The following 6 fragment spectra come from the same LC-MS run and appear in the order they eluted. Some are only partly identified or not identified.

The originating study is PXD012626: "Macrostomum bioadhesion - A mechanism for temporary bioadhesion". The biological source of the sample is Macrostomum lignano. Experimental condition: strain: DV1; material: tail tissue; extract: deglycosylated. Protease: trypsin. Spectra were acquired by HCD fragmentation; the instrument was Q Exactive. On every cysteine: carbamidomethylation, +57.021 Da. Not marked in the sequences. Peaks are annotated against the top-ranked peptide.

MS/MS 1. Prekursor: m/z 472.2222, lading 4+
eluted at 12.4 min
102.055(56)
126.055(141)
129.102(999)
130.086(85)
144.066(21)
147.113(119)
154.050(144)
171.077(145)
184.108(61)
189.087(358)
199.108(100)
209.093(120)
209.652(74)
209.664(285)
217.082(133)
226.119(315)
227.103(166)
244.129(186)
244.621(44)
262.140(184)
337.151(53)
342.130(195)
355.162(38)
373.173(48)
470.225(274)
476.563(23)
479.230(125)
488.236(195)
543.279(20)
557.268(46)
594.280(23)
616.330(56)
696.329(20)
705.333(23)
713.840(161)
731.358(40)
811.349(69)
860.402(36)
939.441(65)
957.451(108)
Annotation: {"147.11": "y1 +K", "262.14": "y2 +D", "488.24": "y4 +PE", "244.62": "y4++", "616.33": "y5 +K", "731.36": "y6 +D", "860.40": "y7 +E", "957.45": "y8 +P", "479.23": "y8++", "543.28": "y9++ +K", "713.84": "y12++ +PED", "217.08": "b2 +SE", "129.10": "y1-H2O", "130.09": "y1-NH3", "244.13": "y2-H2O", "373.17": "y3-H2O", "470.23": "y4-H2O", "939.44": "y8-H2O", "705.33": "y12-NH3++", "189.09": "a2", "199.11": "internal PE-CO", "209.09": "internal PE-H2O", "227.10": "internal PE", "342.13": "internal PED", "102.06": "E immonium"}
Sequence: SEDKPEDKPEDKPEDK
ID confidence: medium
Other candidates: PEDKSEDKPEDKPEDK (very low)
More than one sequence is compatible with the scan.
Precursor neutral mass: 1884.860 Da

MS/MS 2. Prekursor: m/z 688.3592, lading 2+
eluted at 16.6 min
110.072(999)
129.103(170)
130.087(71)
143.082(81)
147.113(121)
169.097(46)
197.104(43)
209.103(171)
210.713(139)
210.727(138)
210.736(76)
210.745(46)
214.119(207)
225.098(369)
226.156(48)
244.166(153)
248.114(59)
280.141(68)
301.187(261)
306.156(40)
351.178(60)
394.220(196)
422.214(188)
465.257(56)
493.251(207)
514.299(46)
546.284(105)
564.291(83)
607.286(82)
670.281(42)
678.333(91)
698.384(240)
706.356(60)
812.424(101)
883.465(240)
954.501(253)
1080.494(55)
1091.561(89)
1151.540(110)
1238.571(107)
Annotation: {"147.11": "y1 +K", "244.17": "y2 +P", "301.19": "y3 +G", "514.30": "y6 +GGV", "698.38": "y8 +PS", "812.42": "y9 +N", "883.47": "y10 +A", "954.50": "y11 +A", "1091.56": "y12 +H", "546.28": "y12++", "143.08": "b2 +AA", "214.12": "b3 +A", "422.21": "b5 +AH", "493.25": "b6 +A", "564.29": "b7 +A", "678.33": "b8 +N", "129.10": "y1-H2O", "130.09": "y1-NH3", "226.16": "y2-H2O", "394.22": "a5", "465.26": "a6", "209.10": "internal AH", "280.14": "internal AAH", "351.18": "internal AAAH", "110.07": "H immonium"}
Sequence: AAAAHAANPSGGVGPK
ID confidence: high
Formula: C58H94N20O19
Calculated mass: 1374.7004 Da
Precursor error: +2.5 ppm
Precursor neutral mass: 1374.704 Da

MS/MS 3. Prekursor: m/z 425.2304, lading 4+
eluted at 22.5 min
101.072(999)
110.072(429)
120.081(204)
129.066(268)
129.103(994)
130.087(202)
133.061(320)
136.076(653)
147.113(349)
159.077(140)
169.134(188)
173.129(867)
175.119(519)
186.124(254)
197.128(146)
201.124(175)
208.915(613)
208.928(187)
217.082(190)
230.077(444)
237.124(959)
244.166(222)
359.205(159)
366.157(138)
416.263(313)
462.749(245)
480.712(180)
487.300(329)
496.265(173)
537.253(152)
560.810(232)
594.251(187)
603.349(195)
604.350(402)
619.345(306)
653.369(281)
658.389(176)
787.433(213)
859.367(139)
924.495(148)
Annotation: {"147.11": "y1 +K", "658.39": "y6", "787.43": "y7 +E", "924.50": "y8 +H", "462.75": "y8++", "560.81": "y10++ +PV", "653.37": "y12++ +GK", "129.07": "b2 +GA", "129.10": "y1-H2O", "130.09": "y1-NH3", "101.07": "a2", "110.07": "H immonium", "136.08": "Y immonium"}
Sequence: GATYGKPVHEGVNQLK
ID confidence: fairly high
Formula: C75H120N22O23
Calculated mass: 1696.8897 Da
Precursor error: +1.7 ppm
Precursor neutral mass: 1696.892 Da

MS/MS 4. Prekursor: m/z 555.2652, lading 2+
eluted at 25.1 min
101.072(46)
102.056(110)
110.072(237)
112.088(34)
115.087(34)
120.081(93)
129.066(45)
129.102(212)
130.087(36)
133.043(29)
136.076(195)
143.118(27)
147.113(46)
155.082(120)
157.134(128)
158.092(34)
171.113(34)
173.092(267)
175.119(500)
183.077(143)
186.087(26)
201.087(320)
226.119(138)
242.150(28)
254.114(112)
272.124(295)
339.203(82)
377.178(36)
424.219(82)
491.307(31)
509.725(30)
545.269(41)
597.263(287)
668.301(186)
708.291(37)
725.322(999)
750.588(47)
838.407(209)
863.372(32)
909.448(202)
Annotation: {"175.12": "y1 +R", "377.18": "y3 +SD", "597.26": "y5 +GY", "668.30": "y6 +A", "725.32": "y7 +G", "838.41": "y8 +L", "909.45": "y9 +A", "201.09": "b2 +EA", "272.12": "b3 +A", "158.09": "y1-NH3", "708.29": "y7-NH3", "183.08": "b2-H2O", "254.11": "b3-H2O", "424.22": "b5-H2O", "102.06": "a1", "173.09": "a2", "101.07": "internal GA-CO", "129.07": "internal GA", "143.12": "internal LG-CO", "171.11": "internal LG", "186.09": "internal GAG", "242.15": "internal ALG", "112.09": "R-NH3 immonium", "136.08": "Y immonium"}
Sequence: EAALGAGYSDR
ID confidence: high
Formula: C46H72N14O18
Calculated mass: 1108.5149 Da
Precursor error: +0.9 ppm
Precursor neutral mass: 1108.516 Da

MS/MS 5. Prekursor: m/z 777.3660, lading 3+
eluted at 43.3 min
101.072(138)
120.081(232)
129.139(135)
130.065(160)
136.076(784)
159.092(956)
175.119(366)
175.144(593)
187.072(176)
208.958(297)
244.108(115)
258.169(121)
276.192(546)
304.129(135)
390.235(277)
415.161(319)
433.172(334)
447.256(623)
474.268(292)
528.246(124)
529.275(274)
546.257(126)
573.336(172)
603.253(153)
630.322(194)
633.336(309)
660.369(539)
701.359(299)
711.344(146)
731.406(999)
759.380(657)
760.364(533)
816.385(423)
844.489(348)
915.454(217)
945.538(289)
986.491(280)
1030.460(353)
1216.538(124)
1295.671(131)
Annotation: {"175.12": "y1 +R", "529.28": "y4 +PQE", "630.32": "y5 +T", "701.36": "y6 +A", "816.39": "y7 +D", "915.45": "y8 +V", "986.49": "y9 +A", "711.34": "b7", "1030.46": "b10 +FDG", "1216.54": "b11 +W", "101.07": "Q immonium", "120.08": "F immonium", "159.09": "W immonium"}
Sequence: RPDLGGDFDGWQAVDATPQER
ID confidence: high
Formula: C100H148N30O35
Calculated mass: 2329.0723 Da
Precursor error: +1.6 ppm
Precursor neutral mass: 2329.076 Da

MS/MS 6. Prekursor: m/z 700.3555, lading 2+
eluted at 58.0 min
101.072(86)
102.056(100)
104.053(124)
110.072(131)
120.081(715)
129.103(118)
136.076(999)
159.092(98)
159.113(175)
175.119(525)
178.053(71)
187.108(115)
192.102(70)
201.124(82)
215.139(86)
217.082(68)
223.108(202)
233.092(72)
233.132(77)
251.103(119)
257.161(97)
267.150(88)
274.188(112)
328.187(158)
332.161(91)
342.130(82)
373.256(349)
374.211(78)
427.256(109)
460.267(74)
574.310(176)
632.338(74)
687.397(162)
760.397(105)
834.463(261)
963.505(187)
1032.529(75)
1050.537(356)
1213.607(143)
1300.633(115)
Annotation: {"175.12": "y1 +R", "274.19": "y2 +V", "460.27": "y3 +W", "574.31": "y4 +N", "687.40": "y5 +L", "834.46": "y6 +F", "963.51": "y7 +E", "1050.54": "y8 +S", "1213.61": "y9 +Y", "1300.63": "y10 +S", "187.11": "b2 +VS", "257.16": "y2-NH3", "1032.53": "y8-H2O", "332.16": "b3-H2O", "159.11": "a2", "217.08": "internal SE", "223.11": "internal SY-CO", "233.09": "internal SY-H2O", "251.10": "internal SY", "102.06": "E immonium", "120.08": "F immonium", "136.08": "Y immonium", "159.09": "W immonium"}
Sequence: VSYSEFLNWVR
ID confidence: high
Formula: C66H94N16O18
Calculated mass: 1398.6932 Da
Precursor error: +2.3 ppm
Precursor neutral mass: 1398.696 Da